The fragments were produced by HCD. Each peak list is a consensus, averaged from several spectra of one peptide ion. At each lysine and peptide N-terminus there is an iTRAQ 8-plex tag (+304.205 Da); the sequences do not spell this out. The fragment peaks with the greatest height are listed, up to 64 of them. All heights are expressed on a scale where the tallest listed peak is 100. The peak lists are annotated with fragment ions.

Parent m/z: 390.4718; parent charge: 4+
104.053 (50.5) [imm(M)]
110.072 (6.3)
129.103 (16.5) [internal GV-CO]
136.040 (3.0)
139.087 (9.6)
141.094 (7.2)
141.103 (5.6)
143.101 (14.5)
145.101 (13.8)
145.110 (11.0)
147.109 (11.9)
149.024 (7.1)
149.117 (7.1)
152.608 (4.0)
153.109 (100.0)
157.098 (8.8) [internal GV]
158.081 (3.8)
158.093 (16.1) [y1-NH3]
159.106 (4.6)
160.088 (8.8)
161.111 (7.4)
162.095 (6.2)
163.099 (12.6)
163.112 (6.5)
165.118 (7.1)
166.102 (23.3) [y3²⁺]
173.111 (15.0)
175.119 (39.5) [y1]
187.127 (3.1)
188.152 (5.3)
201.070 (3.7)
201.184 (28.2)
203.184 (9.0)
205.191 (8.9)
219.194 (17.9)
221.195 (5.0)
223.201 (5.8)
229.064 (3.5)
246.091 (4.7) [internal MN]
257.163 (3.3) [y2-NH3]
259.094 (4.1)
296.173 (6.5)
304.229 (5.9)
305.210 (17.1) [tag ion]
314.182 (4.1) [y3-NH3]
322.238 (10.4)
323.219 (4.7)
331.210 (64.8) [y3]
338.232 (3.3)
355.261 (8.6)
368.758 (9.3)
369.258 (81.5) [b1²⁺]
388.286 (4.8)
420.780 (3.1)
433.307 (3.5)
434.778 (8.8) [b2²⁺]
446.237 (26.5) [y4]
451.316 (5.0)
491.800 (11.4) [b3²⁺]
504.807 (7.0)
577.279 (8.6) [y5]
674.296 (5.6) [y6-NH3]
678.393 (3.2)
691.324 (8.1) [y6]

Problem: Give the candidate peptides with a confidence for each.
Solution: KMNMDGVR
Confidence: 0.99

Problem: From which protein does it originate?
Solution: Pyruvate dehydrogenase E1 component (aceE, P0AFG8), residues 412 to 419.

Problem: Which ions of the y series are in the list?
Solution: y1, y3, y4, y5 and y6.